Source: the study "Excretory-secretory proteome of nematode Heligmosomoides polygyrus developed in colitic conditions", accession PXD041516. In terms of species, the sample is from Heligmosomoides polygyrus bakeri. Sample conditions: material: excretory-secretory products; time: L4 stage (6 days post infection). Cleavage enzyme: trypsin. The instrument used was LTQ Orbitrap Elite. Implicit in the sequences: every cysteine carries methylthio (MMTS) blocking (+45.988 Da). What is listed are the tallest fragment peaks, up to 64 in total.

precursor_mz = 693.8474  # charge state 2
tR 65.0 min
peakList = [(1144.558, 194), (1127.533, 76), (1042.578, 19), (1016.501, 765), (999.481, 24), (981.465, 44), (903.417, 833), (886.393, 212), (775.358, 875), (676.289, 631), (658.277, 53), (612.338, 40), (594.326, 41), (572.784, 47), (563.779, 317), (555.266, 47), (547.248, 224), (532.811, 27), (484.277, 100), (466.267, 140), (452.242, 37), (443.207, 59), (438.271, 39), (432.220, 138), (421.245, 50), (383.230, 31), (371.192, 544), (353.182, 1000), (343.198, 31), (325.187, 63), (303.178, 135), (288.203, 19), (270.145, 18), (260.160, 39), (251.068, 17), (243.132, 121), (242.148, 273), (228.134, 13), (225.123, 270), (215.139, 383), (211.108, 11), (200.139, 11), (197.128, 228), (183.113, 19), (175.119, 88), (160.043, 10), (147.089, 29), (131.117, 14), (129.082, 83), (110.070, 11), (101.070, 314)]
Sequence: ELQLQVEDEQR (prob. 99%)
Modified residues: none
Chemical formula: C57H95N17O23
Monoisotopic mass: 1385.6787 Da
Bonds covered: 9 of 10
From protein: Myosin-3 (HPBE_LOCUS11362, A0A183FTG3)
Location: 1711-1721
Precursor neutral mass: 1385.680 Da
Peak labels:
101.070 → imm Q
175.119 → y1
200.139 → int. QV-CO
215.139 → a2
225.123 → b2-H2O
228.134 → int. QV
242.148 → int. LQ
243.132 → b2
303.178 → y2
343.198 → a3
353.182 → b3-H2O
371.192 → b3
432.220 → y3
443.207 → y7-H2O²⁺
466.267 → b4-H2O
484.277 → b4
547.248 → y4
563.779 → y9-H2O²⁺
572.784 → y9²⁺
594.326 → b5-H2O
612.338 → b5
658.277 → y5-H2O
676.289 → y5
775.358 → y6
886.393 → y7-NH3
903.417 → y7
999.481 → y8-NH3
1016.501 → y8
1127.533 → y9-NH3
1144.558 → y9